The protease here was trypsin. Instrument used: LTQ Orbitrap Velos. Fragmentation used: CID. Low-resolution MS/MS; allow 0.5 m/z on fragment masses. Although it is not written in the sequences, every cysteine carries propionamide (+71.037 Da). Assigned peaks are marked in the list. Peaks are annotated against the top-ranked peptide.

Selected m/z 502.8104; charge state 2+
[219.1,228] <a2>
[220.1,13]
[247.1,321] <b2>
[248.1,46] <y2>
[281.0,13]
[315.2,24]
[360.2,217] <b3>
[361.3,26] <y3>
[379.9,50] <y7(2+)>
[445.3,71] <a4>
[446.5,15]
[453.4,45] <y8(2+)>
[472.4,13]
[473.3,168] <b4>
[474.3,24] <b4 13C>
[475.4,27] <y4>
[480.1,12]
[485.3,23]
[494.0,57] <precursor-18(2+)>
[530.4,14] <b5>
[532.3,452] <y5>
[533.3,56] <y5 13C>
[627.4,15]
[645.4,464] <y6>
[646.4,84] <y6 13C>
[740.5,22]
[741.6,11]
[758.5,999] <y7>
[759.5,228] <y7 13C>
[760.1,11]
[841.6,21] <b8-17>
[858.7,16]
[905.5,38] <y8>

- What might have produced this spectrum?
  VFLIGNLTK (confidence 99%)

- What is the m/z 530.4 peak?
  At m/z 530.4: b5, corresponding to the first 5 residues (VFLIG), charge 1+.

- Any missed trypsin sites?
  None.

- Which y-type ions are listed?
  y2, y3, y4, y5, y6, y7 and y8.